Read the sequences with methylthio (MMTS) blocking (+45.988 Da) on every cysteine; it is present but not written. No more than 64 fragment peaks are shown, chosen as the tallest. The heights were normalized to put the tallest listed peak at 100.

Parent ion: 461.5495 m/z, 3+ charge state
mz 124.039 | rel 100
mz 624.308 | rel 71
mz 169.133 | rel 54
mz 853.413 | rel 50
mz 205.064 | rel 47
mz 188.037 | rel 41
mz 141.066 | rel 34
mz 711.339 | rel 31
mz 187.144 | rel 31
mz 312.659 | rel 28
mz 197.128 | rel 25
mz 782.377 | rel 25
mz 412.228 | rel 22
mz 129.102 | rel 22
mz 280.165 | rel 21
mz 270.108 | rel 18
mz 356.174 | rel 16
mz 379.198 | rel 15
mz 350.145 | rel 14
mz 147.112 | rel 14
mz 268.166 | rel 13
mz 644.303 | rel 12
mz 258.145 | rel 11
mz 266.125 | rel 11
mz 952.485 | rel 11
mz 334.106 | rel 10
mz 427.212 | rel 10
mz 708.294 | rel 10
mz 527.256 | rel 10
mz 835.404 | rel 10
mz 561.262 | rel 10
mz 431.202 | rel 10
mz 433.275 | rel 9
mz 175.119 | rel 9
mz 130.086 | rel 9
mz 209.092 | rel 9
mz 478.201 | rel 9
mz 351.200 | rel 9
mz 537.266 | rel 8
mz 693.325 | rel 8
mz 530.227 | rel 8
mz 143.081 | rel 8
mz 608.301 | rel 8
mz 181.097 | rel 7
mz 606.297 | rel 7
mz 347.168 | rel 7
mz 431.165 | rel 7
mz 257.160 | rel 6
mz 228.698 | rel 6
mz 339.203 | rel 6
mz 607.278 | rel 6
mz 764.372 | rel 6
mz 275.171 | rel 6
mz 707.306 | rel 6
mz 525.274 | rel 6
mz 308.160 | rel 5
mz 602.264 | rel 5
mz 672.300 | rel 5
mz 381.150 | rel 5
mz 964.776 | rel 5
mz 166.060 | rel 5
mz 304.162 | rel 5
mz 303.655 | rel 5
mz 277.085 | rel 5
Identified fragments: 129.10: y1-H2O | 130.09: y1-NH3 | 141.07: b2-CH4SO | 143.08: int. AA | 147.11: y1 | 169.13: int. PV-CO | 197.13: int. PV | 205.06: b2 | 257.16: y2-H2O | 258.15: y2-NH3 | 266.13: int. HQ | 268.17: int. PVA | 270.11: b3-CH4SO | 275.17: y2 | 277.09: int. M(+15.99)E | 303.66: y5-H2O++ | 312.66: y5++ | 334.11: b3 | 339.20: int. PVAA | 347.17: y6-H2O++ | 350.15: int. PDH | 356.17: y6++ | 381.15: int. DHQ | 412.23: y3 | 427.21: y8++ | 478.20: int. PDHQ | 525.27: y10++ | 527.26: y4 | 530.23: b5 | 537.27: b6-CH4SO | 606.30: y5-H2O | 607.28: y5-NH3 | 608.30: b7-CH4SO | 624.31: y5 | 644.30: a7 | 672.30: b7 | 693.33: y6-H2O | 711.34: y6 | 764.37: y7-H2O | 782.38: y7 | 835.40: y8-H2O | 853.41: y8 | 952.49: y9
Best candidate: GM(+15.99)EPVAASPDHQK 0.99
Molecular formula: C57H91N17O21S; Calculated mass: 1381.6296 Da; Explained intensity: 68%; Backbone bonds with an ion: 11 of 12; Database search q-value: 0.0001; Protein: MalT-like TPR region domain-containing protein (AXG93_4295s1260, A0A176WC15); Protein positions: 2-14; Protein's organism: Marchantia polymorpha; Order not fixed by the main ion series: G1-M2

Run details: Sample: Marchantia polymorpha. Protein cleavage by trypsin. Instrument and fragmentation method: Orbitrap Exploris 480, HCD.